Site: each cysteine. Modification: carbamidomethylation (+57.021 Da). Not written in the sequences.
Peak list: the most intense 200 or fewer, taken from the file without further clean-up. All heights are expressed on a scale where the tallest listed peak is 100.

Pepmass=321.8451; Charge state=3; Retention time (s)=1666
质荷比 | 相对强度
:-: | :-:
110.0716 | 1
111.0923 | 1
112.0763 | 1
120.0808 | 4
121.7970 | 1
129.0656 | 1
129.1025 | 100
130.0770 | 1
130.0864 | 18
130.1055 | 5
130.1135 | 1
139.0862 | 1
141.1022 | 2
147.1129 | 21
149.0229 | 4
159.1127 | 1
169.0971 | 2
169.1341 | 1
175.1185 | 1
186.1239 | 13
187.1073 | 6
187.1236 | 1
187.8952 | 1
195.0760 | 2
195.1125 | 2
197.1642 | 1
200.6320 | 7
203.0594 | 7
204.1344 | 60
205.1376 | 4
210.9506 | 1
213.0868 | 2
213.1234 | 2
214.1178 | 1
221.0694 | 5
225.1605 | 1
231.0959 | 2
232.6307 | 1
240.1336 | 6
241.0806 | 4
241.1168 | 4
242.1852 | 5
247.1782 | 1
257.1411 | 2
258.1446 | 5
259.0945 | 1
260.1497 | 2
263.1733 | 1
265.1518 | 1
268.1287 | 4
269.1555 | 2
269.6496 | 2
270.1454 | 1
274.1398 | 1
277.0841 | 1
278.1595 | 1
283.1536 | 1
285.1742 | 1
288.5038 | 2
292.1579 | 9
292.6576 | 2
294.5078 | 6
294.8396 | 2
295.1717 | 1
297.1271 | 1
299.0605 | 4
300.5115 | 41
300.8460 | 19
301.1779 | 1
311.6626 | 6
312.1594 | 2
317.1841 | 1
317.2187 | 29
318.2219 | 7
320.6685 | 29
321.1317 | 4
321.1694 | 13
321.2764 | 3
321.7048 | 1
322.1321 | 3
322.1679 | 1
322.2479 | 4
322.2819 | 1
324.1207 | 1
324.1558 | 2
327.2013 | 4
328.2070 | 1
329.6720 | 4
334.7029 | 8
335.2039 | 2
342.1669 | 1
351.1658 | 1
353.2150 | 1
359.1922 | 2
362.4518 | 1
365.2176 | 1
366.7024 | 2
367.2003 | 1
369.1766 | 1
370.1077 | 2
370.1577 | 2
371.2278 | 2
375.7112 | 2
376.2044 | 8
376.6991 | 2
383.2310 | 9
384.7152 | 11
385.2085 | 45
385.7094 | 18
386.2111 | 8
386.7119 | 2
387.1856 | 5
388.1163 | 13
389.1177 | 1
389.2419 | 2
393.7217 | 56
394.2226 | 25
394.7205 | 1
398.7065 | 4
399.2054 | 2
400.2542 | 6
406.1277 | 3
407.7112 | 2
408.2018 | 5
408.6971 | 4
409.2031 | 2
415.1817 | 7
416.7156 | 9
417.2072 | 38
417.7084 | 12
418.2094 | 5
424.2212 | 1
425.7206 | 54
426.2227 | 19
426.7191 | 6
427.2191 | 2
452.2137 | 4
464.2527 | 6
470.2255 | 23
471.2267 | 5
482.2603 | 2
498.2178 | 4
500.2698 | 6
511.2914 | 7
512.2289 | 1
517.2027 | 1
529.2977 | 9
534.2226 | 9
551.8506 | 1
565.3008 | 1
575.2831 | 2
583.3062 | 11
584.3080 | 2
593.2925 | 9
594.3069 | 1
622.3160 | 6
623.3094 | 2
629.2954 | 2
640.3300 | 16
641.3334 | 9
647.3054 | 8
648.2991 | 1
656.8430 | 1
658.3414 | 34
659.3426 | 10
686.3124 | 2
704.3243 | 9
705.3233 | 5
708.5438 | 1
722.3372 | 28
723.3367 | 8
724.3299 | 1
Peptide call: LKEEM(+15.99)LGK
Assignment confidence: 0.99
Next best: none in contention
PTMs: oxidation on M5 | Molecular formula: C41H74N10O14S | Theoretical neutral mass: 962.5107 Da | Bond coverage: 7 of 7 | From protein: Tetratricopeptide repeat protein 1 (TTC1, Q99614) | Position in protein: 243-250 | Taxon: Homo sapiens | Residues whose order the peaks leave open: none
Identified fragments:
mz,ion
147.1129,y1 +K
204.1344,y2 +G
317.2187,y3 +L
159.1127,y3 2+
464.2527,y4 +M(+15.99)
232.6307,y4 2+
593.2925,y5 +E
722.3372,y6 +E
425.7206,y7 2+ +K
242.1852,b2 +LK
371.2278,b3 +E
500.2698,b4 +E
647.3054,b5 +M(+15.99)
324.1558,b5 2+
129.1025,y1-H2O
130.0864,y1-NH3
186.1239,y2-H2O
187.1073,y2-NH3
400.2542,y4-CH4SO
200.6320,y4-CH4SO 2+
529.2977,y5-CH4SO
575.2831,y5-H2O
658.3414,y6-CH4SO
704.3243,y6-H2O
393.7217,y7-CH4SO 2+
416.7156,y7-H2O 2+
417.2072,y7-NH3 2+
225.1605,b2-NH3
353.2150,b3-H2O
482.2603,b4-H2O
583.3062,b5-CH4SO
629.2954,b5-H2O
300.5115,p-CH4SO 3+
369.1766,int(KEE-H2O)
387.1856,int(KEE)
388.1163,int(EEM(+15.99)-H2O)
406.1277,int(EEM(+15.99))
534.2226,int(KEEM(+15.99))
130.1055,y1-H2O iso1
205.1376,y2 iso1
300.8460,p-CH4SO 3+ iso1
301.1779,p-CH4SO 3+ iso2
318.2219,y3 iso1
389.1177,int(EEM(+15.99)-H2O) iso1
394.2226,y7-CH4SO 2+ iso1
394.7205,y7-CH4SO 2+ iso2
417.7084,y7-NH3 2+ iso1
418.2094,y7-NH3 2+ iso2
426.2227,y7 2+ iso1
584.3080,b5-CH4SO iso1
659.3426,y6-CH4SO iso1
705.3233,y6-H2O iso1
723.3367,y6 iso1

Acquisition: The biological source of the sample is Homo sapiens. Proteolysis was carried out with trypsin. Fragmentation: HCD.